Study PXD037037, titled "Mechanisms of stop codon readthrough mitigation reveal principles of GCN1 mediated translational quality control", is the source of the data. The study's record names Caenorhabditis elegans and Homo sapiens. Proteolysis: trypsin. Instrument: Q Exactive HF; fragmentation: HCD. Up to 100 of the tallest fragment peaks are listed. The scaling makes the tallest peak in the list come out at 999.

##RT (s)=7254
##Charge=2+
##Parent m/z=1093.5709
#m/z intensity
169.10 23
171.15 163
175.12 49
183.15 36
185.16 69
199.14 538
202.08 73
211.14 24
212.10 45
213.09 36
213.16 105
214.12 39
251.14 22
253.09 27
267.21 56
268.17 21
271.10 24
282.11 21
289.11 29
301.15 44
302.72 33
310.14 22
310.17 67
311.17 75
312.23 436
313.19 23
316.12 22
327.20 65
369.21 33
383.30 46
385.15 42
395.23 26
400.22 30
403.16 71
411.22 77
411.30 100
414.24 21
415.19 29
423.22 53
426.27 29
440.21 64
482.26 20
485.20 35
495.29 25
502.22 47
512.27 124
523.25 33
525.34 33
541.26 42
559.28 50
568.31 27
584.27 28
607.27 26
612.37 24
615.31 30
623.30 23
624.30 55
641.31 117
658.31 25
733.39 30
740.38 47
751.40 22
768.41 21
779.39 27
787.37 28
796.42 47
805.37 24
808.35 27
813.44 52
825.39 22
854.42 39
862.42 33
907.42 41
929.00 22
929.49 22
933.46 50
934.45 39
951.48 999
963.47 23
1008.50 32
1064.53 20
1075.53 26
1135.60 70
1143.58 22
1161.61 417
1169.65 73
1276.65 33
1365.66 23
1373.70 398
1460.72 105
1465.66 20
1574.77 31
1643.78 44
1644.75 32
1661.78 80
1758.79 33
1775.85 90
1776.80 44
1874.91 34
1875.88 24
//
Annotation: 310.17 (y2 +YK) | 411.22 (y3 +T) | 512.27 (y4 +T) | 641.31 (y5 +E) | 740.38 (y6 +V) | 854.42 (y7 +N) | 951.48 (y8 +P) | 1161.61 (y10 +PI) | 1276.65 (y11 +D) | 1373.70 (y12 +P) | 1460.72 (y13 +S) | 1574.77 (y14 +N) | 1775.85 (y16 +NS) | 1874.91 (y17 +V) | 199.14 (b2 +VV) | 312.23 (b3 +I) | 411.30 (b4 +V) | 525.34 (b5 +N) | 612.37 (b6 +S) | 813.44 (b8 +NS) | 623.30 (y5-18) | 933.46 (y8-18) | 934.45 (y8-17) | 1643.78 (y15-18) | 796.42 (b8-17) | 1008.50 (b10-17) | 171.15 (a2) | 383.30 (a4) | 183.15 (PI-28 internal) | 185.16 (VI-28 internal) | 202.08 (NS internal) | 211.14 (PI internal) | 212.10 (PN internal) | 213.09 (PD internal) | 213.16 (VI internal) | 214.12 (VN internal) | 271.10 (SNS-18 internal) | 289.11 (SNS internal) | 301.15 (VNS internal) | 310.14 (PDP internal) | 311.17 (PNV internal) | 316.12 (NSN internal) | 327.20 (IVN internal) | 403.16 (NSNS internal) | 414.24 (IVNS internal) | 415.19 (VNSN internal) | 423.22 (PDPI internal) | 426.27 (VIVN internal) | 440.21 (PNVE internal) | 541.26 (PNVET internal)
Proposed peptide: VVIVNSNSPDPIPNVETTYK
Chance of being right: 99%
PTMs: none
Theoretical neutral mass: 2185.1267 Da
Source protein: Tyramine beta-hydroxylase (tbh-1, Q9XTQ6)
Organism: Caenorhabditis elegans